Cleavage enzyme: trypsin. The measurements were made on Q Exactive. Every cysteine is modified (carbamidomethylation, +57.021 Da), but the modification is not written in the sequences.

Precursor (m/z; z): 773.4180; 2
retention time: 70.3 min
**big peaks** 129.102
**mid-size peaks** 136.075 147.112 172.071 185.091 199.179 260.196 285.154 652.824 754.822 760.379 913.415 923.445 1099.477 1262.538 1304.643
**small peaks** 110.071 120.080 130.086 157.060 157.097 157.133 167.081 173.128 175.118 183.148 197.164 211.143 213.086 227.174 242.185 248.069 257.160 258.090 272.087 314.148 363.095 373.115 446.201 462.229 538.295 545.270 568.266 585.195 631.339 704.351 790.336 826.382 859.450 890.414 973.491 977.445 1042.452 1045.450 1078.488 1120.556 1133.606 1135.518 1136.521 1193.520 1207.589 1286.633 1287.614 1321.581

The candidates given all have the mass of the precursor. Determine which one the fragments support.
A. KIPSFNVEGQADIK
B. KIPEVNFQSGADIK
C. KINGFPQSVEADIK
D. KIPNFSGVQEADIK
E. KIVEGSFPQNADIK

The answer is A. Matched b and y ion counts: 12 for A, 7 for B, 7 for C, 8 for D and 6 for E.

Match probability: 99%
Peak assignments: 147.11 (y1); 260.20 (y2); 631.34 (y6); 760.38 (y7); 859.45 (y8); 973.49 (y9); 1120.56 (y10); 1207.59 (y11); 1304.64 (y12); 652.82 (y12²⁺); 242.19 (b2); 1286.63 (b12); 129.10 (y1-H2O); 130.09 (y1-NH3); 1287.61 (y12-NH3); 446.20 (internal PSFN); 545.27 (internal PSFNV); 120.08 (imm F)